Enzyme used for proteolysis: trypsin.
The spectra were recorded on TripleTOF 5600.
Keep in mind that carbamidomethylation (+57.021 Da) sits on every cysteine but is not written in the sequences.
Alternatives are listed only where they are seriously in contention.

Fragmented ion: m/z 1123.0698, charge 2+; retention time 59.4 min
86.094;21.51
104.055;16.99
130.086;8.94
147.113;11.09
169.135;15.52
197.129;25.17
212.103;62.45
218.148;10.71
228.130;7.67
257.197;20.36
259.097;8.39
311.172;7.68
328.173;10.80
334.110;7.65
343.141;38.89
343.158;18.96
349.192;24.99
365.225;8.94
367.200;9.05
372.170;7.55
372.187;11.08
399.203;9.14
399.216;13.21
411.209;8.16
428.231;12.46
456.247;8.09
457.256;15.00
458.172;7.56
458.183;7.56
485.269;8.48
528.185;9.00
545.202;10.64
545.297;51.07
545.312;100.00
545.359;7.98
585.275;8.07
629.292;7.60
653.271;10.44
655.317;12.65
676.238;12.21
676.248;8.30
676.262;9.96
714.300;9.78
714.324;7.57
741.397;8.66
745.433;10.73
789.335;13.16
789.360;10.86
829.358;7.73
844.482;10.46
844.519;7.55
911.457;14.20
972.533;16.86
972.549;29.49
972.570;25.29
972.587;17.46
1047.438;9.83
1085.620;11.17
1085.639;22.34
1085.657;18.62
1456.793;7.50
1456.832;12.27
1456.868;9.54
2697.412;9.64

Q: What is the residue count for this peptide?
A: Length: 21 residues.

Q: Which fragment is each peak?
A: y(1) (147.113); y(2) (218.148); y(3) (349.192); y(5) (545.312); y(7) (745.433); y(8) (844.482); y(10) (972.549); y(11) (1085.639); y(14) (1456.793); b(3) (334.110); b(5) (545.202); b(6) (676.238); b(7) (789.335); y(1)-NH3 (130.086); b(5)-NH3 (528.185); PNM internal (343.141); PVMA internal (399.203); DPNM internal (458.172); imm L/I (86.094); imm M (104.055)

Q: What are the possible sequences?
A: MSDPNMIEEIIGAVSIPVMAK
Confidence: 99%

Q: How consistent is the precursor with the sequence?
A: Expected m/z 1123.0675; deviation +2.1 ppm.

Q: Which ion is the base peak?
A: The ion y(5) accounts for m/z 545.312: the last 5 residues (PVMAK), charge 1+.

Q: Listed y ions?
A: y1, y2, y3, y5, y7, y8, y10, y11 and y14.

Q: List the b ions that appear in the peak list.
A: b3, b5, b6 and b7.